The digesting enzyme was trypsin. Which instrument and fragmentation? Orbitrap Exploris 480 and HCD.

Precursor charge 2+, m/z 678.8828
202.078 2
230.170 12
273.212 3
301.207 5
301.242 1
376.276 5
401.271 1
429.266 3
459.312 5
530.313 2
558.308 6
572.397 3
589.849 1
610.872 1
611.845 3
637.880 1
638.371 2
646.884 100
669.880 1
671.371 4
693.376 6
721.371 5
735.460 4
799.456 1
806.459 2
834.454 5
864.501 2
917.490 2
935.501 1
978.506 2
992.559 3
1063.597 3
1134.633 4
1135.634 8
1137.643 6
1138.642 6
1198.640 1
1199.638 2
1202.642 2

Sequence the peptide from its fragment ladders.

In neutral form, the 2+ precursor at m/z 678.8828 has a mass of 1355.751 Da.

b ladder, read from the N-terminal end, beginning with a proton (1.007):
b1 301.207: +300.200 = A with the terminal +229.16
b2 429.266: +128.059 = Q
b3 558.308: +129.042 = E
b4 721.371: +163.063 = Y
b5 834.454: +113.083 = L/I
Last b ion to MH+ minus water: 504.29 = a gap that fits K(+229.16) + M(+15.99) (order open)

Together the steps give [TMT6plex]-AQEYL{504.29}, with each open stretch written as its mass. Any L could be I.

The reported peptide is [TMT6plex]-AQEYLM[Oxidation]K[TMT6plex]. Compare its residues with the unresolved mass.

The gap of 504.29 is M[Oxidation]K[TMT6plex], calculated 504.293.
Whole peptide: calculated 1355.752 Da, measured 1355.751.

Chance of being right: 0.99
Peak labels: 230.17: cleaved tag, 273.21: a1, 301.21: b1, 376.28: y1, 401.27: a2, 429.27: b2, 459.31: y2-64, 530.31: a3, 558.31: b3, 572.40: y3-64, 646.88: precursor-64^2, 669.88: precursor-18^2, 693.38: a4, 721.37: b4, 735.46: y4-64, 799.46: y4, 806.46: a5, 834.45: b5, 864.50: y5-64, 917.49: b6-64, 992.56: y6-64